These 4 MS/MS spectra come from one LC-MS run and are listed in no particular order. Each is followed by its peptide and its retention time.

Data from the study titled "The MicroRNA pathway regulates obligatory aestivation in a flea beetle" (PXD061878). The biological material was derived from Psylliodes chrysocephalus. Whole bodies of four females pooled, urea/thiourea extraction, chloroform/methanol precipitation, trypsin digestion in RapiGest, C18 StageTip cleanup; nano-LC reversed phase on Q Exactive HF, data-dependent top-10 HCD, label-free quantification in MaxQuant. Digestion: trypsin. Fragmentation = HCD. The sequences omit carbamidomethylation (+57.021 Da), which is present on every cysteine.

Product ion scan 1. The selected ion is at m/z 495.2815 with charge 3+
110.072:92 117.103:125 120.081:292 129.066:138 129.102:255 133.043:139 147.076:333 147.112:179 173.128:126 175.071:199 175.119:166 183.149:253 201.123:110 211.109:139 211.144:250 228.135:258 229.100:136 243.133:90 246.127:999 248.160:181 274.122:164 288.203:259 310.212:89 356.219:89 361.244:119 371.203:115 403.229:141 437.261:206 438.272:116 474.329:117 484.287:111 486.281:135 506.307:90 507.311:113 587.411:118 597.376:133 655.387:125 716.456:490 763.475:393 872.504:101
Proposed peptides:
1) SSPLVQFQLLHSK (almost certain)
Assigned peaks: immonium H = 110.07, immonium F = 120.08, y1-H2O = 129.10, a2 = 147.08, y1 = 147.11, b2 = 175.07, internal PLV = 310.21, y3 = 371.20, y11^3 = 437.26, internal PLVQ = 438.27, y4 = 484.29, y5 = 597.38, y11^2 = 655.39, y7 = 872.50
Apparently also in the isolation window: CIEILLTK, 2+, precursor 495.29. Ions: y2 = 248.16, b2 = 274.12, y3 = 361.24, y4 = 474.33, y5 = 587.41, y6 = 716.46
Elution time: 42.8 minutes

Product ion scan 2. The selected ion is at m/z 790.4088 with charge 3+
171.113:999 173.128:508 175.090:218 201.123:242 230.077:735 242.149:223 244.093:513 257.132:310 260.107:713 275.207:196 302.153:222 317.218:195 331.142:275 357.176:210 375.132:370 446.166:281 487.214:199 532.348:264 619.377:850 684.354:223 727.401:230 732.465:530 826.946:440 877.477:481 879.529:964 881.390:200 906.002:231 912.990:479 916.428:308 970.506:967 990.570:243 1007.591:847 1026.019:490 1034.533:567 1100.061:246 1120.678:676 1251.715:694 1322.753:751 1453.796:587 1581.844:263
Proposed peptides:
1) VAMQDATAQMAMLQFISSGLKK (almost certain)
Assigned peaks: b2 = 171.11, internal IS-CO = 173.13, internal IS = 201.12, internal LQ = 242.15, internal QD = 244.09, internal MQ = 260.11, y2 = 275.21, b3 = 302.15, internal AMQ = 331.14, internal MQD = 375.13, y5 = 532.35, y6 = 619.38, y13^2 = 727.40, y7 = 732.47, y15^2 = 826.95, y16^2 = 877.48, y8 = 879.53, y17^2 = 912.99, b9 = 916.43, y18^2 = 970.51, y9-NH3 = 990.57, y9 = 1007.59, y19-NH3^2 = 1026.02, y19^2 = 1034.53, y20^2 = 1100.06, y10 = 1120.68, y11 = 1251.72, y12 = 1322.75, y13 = 1453.80, y14 = 1581.84
Elution time: 74.7 minutes

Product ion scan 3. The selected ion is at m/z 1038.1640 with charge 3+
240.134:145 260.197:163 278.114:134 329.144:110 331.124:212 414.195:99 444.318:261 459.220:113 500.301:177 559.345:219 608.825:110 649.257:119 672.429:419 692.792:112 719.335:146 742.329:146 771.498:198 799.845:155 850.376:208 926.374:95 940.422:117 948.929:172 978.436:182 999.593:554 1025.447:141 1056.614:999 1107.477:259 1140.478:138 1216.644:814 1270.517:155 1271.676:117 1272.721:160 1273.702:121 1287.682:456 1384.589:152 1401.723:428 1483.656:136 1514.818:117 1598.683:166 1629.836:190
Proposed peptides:
1) SDQKPYMQEYNVDLNACGPMVLDALIK (almost certain)
Assigned peaks: y2 = 260.20, internal YN = 278.11, internal NVD = 329.14, b3 = 331.12, internal DLNA = 414.20, y4 = 444.32, b4 = 459.22, y9^2 = 500.30, y5 = 559.35, y11^2 = 608.83, y6 = 672.43, b11^2 = 692.79, b6 = 719.34, b12^2 = 742.33, y7 = 771.50, b13^2 = 799.85, b7 = 850.38, b16^2 = 948.93, b8 = 978.44, y9 = 999.59, y10 = 1056.61, b9 = 1107.48, y11 = 1216.64, y12 = 1287.68, b11 = 1384.59, y13 = 1401.72, b12 = 1483.66, y14 = 1514.82, b13 = 1598.68, y15 = 1629.84
Elution time: 75.2 minutes

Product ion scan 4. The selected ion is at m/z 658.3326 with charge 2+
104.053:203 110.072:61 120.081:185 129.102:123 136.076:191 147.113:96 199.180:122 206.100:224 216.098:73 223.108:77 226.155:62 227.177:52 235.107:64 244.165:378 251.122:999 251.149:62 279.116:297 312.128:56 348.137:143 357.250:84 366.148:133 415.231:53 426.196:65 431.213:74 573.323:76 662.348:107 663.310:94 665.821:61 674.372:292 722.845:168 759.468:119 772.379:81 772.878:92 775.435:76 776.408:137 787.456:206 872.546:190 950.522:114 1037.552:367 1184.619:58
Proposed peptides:
1) MFSYITSELPK (almost certain)
Assigned peaks: immonium M = 104.05, immonium F = 120.08, y1-H2O = 129.10, immonium Y = 136.08, y1 = 147.11, y2-H2O = 226.16, internal FS = 235.11, y2 = 244.17, a2 = 251.12, b2 = 279.12, b3-H2O = 348.14, y3 = 357.25, b3 = 366.15, internal ITSE = 431.21, y5 = 573.32, y6 = 674.37, y7 = 787.46, y8 = 950.52, y9 = 1037.55, y10 = 1184.62
Elution time: 52.1 minutes